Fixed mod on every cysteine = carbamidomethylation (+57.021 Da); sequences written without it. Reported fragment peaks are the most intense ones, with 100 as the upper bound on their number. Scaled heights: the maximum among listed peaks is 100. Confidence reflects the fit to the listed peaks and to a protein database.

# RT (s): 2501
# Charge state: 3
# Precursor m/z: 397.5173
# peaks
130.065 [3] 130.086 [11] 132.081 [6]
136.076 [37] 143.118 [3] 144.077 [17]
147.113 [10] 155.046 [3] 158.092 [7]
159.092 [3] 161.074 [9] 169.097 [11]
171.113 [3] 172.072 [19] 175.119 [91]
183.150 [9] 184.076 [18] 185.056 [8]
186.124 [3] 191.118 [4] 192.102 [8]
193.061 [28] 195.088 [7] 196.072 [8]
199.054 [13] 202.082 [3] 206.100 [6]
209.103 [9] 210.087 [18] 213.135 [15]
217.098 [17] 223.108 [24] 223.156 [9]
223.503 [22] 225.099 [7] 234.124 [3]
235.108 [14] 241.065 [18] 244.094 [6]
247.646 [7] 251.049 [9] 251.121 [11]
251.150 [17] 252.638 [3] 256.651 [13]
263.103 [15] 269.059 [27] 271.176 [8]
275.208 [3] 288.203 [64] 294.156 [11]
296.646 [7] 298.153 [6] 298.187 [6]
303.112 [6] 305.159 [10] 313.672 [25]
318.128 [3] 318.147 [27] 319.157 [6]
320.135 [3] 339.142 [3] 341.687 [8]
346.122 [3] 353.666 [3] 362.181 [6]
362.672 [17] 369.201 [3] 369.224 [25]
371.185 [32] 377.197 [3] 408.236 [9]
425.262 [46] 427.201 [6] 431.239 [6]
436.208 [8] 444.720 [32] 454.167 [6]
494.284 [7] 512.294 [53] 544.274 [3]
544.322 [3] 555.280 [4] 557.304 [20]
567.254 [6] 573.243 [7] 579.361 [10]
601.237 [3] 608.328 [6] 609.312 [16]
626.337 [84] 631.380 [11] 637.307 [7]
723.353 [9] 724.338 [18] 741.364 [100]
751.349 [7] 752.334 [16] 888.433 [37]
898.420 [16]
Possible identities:
* NGMFDNSHIR, 99%
Elemental formula: C49H75N17O16S
Mass error: +0.2 ppm
Matched intensity: 57%
Backbone bonds with an ion: 8 of 9
From protein: Branched-chain-amino-acid aminotransferase-like protein 2 (KK1_010501, A0A151TVZ7)
Location: 361-370
Protein's organism: Cajanus cajan
Measured neutral mass: 1189.530 Da
Ion assignments:
a2 144.077
b2-NH3 155.046
y1-NH3 158.092
b2 172.072
y1 175.119
int. NS 202.082
y3 2+ 213.135
int. HI-CO 223.156
int. SH 225.099
int. FD-CO 235.108
y4-H2O 2+ 247.646
int. HI 251.150
y4 2+ 256.651
int. FD 263.103
y2-NH3 271.176
y2 288.203
b3 303.112
y5-NH3 2+ 305.159
y5 2+ 313.672
int. NSH 339.142
y6-H2O 2+ 362.181
y6-NH3 2+ 362.672
y6 2+ 371.185
y3-NH3 408.236
y3 425.262
y7-NH3 2+ 436.208
y7 2+ 444.720
int. DNSH 454.167
y4-H2O 494.284
y4 512.294
y5-H2O 608.328
y5-NH3 609.312
y5 626.337
y6-H2O 723.353
y6-NH3 724.338
y6 741.364
y7 888.433

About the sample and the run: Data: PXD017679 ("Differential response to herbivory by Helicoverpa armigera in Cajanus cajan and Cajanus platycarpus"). Sample organism: Cajanus cajan. Sample conditions: material: leaf. The peptides come from proteins digested with trypsin. Acquired on Q Exactive HF.